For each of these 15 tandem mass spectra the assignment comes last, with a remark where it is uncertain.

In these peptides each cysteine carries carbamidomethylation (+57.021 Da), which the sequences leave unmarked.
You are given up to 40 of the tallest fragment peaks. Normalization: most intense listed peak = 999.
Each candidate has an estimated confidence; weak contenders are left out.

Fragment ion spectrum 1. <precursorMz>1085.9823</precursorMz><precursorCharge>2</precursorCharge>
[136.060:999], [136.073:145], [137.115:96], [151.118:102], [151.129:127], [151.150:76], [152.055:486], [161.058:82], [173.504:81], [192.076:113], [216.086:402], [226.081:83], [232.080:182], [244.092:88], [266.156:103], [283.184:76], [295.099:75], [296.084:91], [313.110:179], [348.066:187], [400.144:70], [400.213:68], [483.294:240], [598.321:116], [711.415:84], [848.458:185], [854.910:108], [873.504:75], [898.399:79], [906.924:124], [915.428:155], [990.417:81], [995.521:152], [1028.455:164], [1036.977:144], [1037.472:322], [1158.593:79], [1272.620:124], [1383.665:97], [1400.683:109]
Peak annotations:
283.184	y(2)
483.294	y(4)
598.321	y(5)
711.415	y(6)
848.458	y(7)
995.521	y(8)
1158.593	y(9)
1272.620	y(10)
1400.683	y(11)
244.092	b(2)
137.115	y(1)-H2O
266.156	y(2)-NH3
1383.665	y(11)-NH3
915.428	y(16)-H3PO4^2
226.081	b(2)-H2O
313.110	b(3)-H3PO4
400.144	b(4)-H3PO4
1036.977	precursor-H3PO4^2
136.073	immonium Y
1037.472	precursor-H3PO4^2+i
ID: NES[Phospho]SSSVQNYFHLDSLQK[Label:13C(6)15N(2)] (0.45); or NESS[Phospho]SSVQNYFHLDSLQK[Label:13C(6)15N(2)] (0.25); or NESSSS[Phospho]VQNYFHLDSLQK[Label:13C(6)15N(2)] (0.15); or NESSS[Phospho]SVQNYFHLDSLQK[Label:13C(6)15N(2)] (0.10)
Precursor neutral mass: 2169.950 Da

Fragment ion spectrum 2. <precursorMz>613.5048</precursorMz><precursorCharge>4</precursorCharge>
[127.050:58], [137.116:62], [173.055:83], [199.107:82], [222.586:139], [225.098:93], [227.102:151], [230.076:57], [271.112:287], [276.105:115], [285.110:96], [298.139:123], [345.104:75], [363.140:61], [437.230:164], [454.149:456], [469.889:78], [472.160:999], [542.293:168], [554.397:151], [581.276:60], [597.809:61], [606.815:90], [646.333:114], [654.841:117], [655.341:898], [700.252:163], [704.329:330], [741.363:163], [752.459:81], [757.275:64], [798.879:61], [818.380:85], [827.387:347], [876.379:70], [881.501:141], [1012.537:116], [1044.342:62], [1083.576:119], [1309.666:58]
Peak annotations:
554.397	y(4)
704.329	y(11)^2
469.889	y(11)^3
876.379	y(15)^2
225.098	b(2)
472.160	b(4)
285.110	b(5)^2
700.252	b(6)
757.275	b(7)
1044.342	b(10)
137.116	y(1)-H2O
752.459	y(6)-H3PO4
881.501	y(7)-H3PO4
1012.537	y(8)-H3PO4
1083.576	y(9)-H3PO4
542.293	y(9)-H3PO4^2
606.815	y(10)-H3PO4^2
1309.666	y(11)-H3PO4
655.341	y(11)-H3PO4^2
741.363	y(13)-H3PO4^2
798.879	y(14)-H3PO4^2
827.387	y(15)-H3PO4^2
454.149	b(4)-H2O
276.105	b(5)-H2O^2
173.055	internal GD
199.107	internal PE-CO
227.102	internal PE
230.076	internal GDG
298.139	internal PEA
345.104	internal GDGD
ID: HSCSPMGDGDPEAMEES[Phospho]PR[Label:13C(6)15N(4)]K[Label:13C(6)15N(2)]K[Label:13C(6)15N(2)] (0.99)
Precursor error: -0.5 ppm
Precursor neutral mass: 2449.990 Da

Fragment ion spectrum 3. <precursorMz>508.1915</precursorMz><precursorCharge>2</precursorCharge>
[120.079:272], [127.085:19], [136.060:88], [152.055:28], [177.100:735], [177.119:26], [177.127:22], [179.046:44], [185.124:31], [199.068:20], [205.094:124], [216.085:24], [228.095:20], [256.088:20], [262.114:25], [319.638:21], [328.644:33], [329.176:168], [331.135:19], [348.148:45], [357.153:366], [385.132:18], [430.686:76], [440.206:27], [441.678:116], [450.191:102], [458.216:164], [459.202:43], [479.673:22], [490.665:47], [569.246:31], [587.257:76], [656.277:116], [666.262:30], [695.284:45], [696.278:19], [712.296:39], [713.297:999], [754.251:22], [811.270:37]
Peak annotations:
185.124	y(1)
329.176	y(3)
458.216	y(4)
587.257	y(5)
754.251	y(6)
811.270	y(7)
479.673	y(8)^2
205.094	b(2)
262.114	b(3)
440.206	y(4)-H2O
569.246	y(5)-H2O
656.277	y(6)-H3PO4
328.644	y(6)-H3PO4^2
713.297	y(7)-H3PO4
357.153	y(7)-H3PO4^2
430.686	y(8)-H3PO4^2
331.135	b(4)-H3PO4
177.100	a(2)
120.079	immonium F
ID: GFGS[Phospho]EEGSR[Label:13C(6)15N(4)] (0.99)
Precursor error: +0.1 ppm
Precursor neutral mass: 1014.368 Da

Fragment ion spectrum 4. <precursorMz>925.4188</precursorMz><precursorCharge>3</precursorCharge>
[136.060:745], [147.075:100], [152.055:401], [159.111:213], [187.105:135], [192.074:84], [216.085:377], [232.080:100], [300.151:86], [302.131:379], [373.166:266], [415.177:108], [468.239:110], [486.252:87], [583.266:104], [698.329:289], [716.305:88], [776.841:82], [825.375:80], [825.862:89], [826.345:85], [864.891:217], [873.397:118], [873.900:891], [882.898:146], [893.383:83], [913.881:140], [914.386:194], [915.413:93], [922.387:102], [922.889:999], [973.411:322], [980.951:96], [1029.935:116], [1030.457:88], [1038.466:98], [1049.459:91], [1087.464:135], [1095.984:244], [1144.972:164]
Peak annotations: none
ID: no peptide assigned
Precursor neutral mass: 2773.235 Da

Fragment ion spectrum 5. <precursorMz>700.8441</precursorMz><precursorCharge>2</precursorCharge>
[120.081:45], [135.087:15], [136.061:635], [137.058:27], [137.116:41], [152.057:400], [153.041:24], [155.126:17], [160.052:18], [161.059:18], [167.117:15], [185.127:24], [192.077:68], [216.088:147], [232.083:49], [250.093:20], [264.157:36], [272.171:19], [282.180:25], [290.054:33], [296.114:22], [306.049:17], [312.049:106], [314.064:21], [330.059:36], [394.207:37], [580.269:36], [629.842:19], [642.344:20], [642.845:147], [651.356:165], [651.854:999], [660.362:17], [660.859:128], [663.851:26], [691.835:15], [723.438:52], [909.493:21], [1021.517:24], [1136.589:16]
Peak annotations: none
ID: not identified
Precursor neutral mass: 1399.674 Da

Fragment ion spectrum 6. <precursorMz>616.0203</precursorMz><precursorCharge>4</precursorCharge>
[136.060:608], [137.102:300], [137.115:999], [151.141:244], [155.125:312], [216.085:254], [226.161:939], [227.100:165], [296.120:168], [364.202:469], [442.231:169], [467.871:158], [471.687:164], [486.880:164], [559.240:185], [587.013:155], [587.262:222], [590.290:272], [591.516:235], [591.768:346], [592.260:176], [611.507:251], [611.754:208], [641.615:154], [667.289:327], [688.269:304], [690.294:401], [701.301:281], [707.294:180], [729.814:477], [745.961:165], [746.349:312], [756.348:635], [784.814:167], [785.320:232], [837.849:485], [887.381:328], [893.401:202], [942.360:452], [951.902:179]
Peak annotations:
155.125	y(1)
226.161	y(2)
442.231	y(4)
756.348	y(7)
893.401	y(8)
701.301	y(12)^2
467.871	y(12)^3
729.814	y(13)^2
486.880	y(13)^3
837.849	y(15)^2
887.381	y(16)^2
951.902	y(17)^2
667.289	y(18)^3
688.269	b(6)
784.814	b(14)^2
745.961	b(20)^3
137.115	y(1)-H2O
364.202	b(4)-H3PO4
590.290	b(6)-H3PO4
591.516	precursor-H3PO4^4
611.507	precursor-H2O^4
611.754	precursor-NH3^4
227.100	internal PE
591.768	precursor-H3PO4^4+i
785.320	b(14)^2+i
ID: K[Label:13C(6)15N(2)]SAS[Phospho]PEVSEGHENQHGQESEAK[Label:13C(6)15N(2)] (0.75); or K[Label:13C(6)15N(2)]S[Phospho]ASPEVSEGHENQHGQESEAK[Label:13C(6)15N(2)] (0.25)
Precursor neutral mass: 2460.052 Da

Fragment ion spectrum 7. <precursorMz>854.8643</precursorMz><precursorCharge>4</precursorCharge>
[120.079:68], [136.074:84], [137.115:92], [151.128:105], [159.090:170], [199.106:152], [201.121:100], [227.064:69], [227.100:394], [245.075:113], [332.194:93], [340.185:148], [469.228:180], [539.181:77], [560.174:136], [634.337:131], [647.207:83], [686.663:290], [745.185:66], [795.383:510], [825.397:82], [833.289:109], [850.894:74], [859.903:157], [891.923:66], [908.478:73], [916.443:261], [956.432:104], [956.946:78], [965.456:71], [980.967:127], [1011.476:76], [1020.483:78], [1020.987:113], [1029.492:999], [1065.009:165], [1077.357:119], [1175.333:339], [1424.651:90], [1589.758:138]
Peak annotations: none
ID: no confident match
Precursor neutral mass: 3415.428 Da

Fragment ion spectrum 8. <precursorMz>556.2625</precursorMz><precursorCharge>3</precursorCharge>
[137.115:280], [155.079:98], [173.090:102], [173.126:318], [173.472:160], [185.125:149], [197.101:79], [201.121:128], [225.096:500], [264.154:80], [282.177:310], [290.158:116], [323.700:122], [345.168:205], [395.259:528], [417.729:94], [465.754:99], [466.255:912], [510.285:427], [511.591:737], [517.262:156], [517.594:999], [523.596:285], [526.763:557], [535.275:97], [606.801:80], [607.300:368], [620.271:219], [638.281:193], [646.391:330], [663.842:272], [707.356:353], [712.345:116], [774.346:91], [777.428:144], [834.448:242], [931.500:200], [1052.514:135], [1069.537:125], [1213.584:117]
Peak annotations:
185.125	y(1)
282.177	y(2)
395.259	y(3)
510.285	y(4)
646.391	y(5)
323.700	y(5)^2
777.428	y(6)
834.448	y(7)
417.729	y(7)^2
931.500	y(8)
466.255	y(8)^2
225.096	b(2)
638.281	b(7)-H3PO4
197.101	a(2)
523.596	precursor-H3PO4^3
155.079	internal PG
173.126	internal SL-CO
201.121	internal SL
345.168	internal SLSG
ID: HSLSGSS[Phospho]PGMK[Label:13C(6)15N(2)]DIPR[Label:13C(6)15N(4)] (0.45); or HSLS[Phospho]GSSPGMK[Label:13C(6)15N(2)]DIPR[Label:13C(6)15N(4)] (0.30); or HSLSGS[Phospho]SPGMK[Label:13C(6)15N(2)]DIPR[Label:13C(6)15N(4)] (0.20)
Precursor neutral mass: 1665.766 Da

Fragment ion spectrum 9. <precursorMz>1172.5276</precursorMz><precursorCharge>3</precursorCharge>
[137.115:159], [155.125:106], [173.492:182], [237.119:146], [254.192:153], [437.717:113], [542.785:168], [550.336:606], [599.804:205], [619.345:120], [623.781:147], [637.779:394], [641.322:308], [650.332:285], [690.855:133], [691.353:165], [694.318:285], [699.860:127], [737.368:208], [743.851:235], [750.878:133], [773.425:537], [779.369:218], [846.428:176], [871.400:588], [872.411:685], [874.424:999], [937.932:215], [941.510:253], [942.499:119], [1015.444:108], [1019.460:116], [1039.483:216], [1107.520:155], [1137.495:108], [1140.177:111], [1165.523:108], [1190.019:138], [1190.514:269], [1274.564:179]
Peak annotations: none
ID: unknown
Precursor neutral mass: 3514.561 Da

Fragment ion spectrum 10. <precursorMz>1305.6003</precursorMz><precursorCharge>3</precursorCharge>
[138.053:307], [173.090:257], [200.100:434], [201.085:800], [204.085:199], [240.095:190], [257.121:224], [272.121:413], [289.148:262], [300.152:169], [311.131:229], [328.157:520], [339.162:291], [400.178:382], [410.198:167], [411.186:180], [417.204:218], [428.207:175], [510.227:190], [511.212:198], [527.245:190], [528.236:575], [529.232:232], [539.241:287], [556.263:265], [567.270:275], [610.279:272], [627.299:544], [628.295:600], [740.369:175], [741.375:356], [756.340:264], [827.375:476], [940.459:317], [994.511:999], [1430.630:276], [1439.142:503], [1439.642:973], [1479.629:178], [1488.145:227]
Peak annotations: none
ID: no reliable match
Precursor neutral mass: 3913.779 Da

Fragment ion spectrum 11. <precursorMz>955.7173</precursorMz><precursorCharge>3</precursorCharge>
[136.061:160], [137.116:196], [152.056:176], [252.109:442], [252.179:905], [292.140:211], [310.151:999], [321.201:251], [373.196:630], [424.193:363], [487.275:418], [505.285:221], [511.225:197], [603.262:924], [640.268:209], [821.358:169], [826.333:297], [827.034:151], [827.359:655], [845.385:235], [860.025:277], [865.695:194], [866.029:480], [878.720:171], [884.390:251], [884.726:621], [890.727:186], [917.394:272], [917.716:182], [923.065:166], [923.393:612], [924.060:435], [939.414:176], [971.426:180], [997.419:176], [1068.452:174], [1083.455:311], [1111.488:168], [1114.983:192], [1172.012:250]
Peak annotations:
252.179	y(2)
603.262	y(5)
845.385	y(7)
1111.488	y(9)
310.151	b(3)
424.193	b(4)
511.225	b(5)
640.268	b(6)
826.333	b(8)
939.414	b(9)
1068.452	b(10)
137.116	y(1)-H2O
321.201	y(3)-H3PO4
505.285	y(5)-H3PO4
971.426	y(16)-H3PO4^2
292.140	b(3)-H2O
923.065	precursor-H3PO4^3
252.109	internal HN
ID: TAHNSEADLEES[Phospho]FNEHELEPSS[Phospho]PK[Label:13C(6)15N(2)] (0.95)
Precursor error: -0.2 ppm
Precursor neutral mass: 2864.130 Da

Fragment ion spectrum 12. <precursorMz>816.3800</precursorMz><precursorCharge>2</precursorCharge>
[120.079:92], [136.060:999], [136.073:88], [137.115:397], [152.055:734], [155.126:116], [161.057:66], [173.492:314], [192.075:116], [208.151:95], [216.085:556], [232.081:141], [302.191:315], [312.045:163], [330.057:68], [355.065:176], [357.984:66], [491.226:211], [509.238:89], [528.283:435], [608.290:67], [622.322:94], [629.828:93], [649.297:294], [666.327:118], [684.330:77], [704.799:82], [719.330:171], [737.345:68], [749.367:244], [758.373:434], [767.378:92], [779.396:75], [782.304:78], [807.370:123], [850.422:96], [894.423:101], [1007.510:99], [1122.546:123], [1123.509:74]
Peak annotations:
155.126	y(1)
302.191	y(2)
528.283	y(4)
782.304	y(6)
1123.509	y(9)
509.238	b(5)
622.322	b(6)
737.345	b(7)
850.422	b(8)
137.115	y(1)-H2O
684.330	y(6)-H3PO4
491.226	b(5)-H2O
719.330	b(7)-H2O
767.378	precursor-H3PO4^2
807.370	precursor-H2O^2
120.079	immonium F
ID: EGAK[Label:13C(6)15N(2)]DIDISS[Phospho]PEFK[Label:13C(6)15N(2)] (0.75); or EGAK[Label:13C(6)15N(2)]DIDIS[Phospho]SPEFK[Label:13C(6)15N(2)] (0.25)
Precursor neutral mass: 1630.745 Da

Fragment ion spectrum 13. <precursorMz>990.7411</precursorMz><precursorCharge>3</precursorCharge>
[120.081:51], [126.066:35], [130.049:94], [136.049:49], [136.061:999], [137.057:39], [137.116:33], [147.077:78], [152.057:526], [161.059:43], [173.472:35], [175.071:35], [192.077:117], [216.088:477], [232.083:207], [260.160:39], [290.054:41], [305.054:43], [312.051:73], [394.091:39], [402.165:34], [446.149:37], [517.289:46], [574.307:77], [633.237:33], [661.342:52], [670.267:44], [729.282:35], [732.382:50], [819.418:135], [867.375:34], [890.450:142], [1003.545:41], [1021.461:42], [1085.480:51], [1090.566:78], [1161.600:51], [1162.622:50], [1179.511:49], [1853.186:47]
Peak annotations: none
ID: no reliable match
Precursor neutral mass: 2969.201 Da

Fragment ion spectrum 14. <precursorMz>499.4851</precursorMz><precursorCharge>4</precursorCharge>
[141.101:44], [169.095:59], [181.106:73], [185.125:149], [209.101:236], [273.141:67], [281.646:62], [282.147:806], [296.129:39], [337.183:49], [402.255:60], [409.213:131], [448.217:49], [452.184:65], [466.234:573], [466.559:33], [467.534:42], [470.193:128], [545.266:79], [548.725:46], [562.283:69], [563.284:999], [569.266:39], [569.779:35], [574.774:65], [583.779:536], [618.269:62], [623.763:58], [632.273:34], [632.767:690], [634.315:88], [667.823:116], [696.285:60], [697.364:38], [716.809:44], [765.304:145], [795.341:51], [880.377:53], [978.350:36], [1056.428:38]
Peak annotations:
185.125	y(1)
409.213	y(3)
466.234	y(4)
563.284	y(5)
282.147	y(5)^2
634.315	y(6)
209.101	b(2)
296.129	b(3)
470.193	b(5)
696.285	b(7)
548.725	b(10)^2
632.767	b(12)^2
716.809	b(14)^2
448.217	y(4)-H2O
273.141	y(5)-H2O^2
452.184	b(5)-H2O
765.304	b(8)-H3PO4
583.779	b(12)-H3PO4^2
623.763	b(12)-H2O^2
667.823	b(14)-H3PO4^2
181.106	a(2)
141.101	internal PA-CO
169.095	internal PA
337.183	internal PAPA
402.255	internal PK[Label:13C(6)15N(2)]PA
ID: HASSSPES[Phospho]PK[Label:13C(6)15N(2)]PAPAPGSHR[Label:13C(6)15N(4)] (0.98)
Precursor error: -0.7 ppm
Precursor neutral mass: 1993.911 Da

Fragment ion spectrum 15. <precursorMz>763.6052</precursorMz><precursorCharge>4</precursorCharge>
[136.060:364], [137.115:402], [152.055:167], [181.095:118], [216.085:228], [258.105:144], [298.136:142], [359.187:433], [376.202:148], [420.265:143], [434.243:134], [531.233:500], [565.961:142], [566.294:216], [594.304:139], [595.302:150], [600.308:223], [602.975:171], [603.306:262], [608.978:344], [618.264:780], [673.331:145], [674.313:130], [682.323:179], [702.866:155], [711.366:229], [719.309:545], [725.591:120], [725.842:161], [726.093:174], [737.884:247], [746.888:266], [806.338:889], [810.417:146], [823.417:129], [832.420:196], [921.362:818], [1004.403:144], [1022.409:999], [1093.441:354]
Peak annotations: none
ID: no reliable match
Precursor neutral mass: 3050.392 Da

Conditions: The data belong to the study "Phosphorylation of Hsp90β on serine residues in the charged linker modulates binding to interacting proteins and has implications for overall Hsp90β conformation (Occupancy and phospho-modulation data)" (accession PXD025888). Sampled organism(s): Homo sapiens. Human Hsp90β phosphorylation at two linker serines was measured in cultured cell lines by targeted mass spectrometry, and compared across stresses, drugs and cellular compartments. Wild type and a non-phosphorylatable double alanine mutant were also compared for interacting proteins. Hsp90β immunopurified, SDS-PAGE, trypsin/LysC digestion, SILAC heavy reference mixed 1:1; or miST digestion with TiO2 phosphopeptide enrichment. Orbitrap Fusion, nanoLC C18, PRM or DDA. Acquisition instrument: Orbitrap Fusion.